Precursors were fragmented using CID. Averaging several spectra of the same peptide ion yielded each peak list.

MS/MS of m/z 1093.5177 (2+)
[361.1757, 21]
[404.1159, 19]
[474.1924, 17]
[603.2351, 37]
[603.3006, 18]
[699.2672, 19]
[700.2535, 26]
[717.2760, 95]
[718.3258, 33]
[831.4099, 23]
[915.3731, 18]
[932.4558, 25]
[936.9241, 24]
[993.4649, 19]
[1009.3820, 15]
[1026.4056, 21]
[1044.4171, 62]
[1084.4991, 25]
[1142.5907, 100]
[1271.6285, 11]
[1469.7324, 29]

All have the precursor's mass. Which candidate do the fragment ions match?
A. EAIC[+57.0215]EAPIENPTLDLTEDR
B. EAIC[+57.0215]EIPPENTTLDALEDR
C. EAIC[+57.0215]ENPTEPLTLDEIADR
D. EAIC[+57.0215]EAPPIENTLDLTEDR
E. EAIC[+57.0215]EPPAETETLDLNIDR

Option C, EAIC[+57.0215]ENPTEPLTLDEIADR.

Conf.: 0.99
Fragment assignments:
361.18 → y3
404.12 → internal C[+57.0215]EN
474.19 → b4
603.24 → b5
603.30 → y5
699.27 → b6-H2O
700.25 → b6-NH3
717.28 → b6
718.33 → y6
831.41 → y7
915.37 → b8
932.46 → y8
936.92 → y16 2+
993.46 → y17 2+
1026.41 → b9-H2O
1044.42 → b9
1084.50 → p-H2O 2+
1142.59 → y10
1271.63 → y11
1469.73 → y13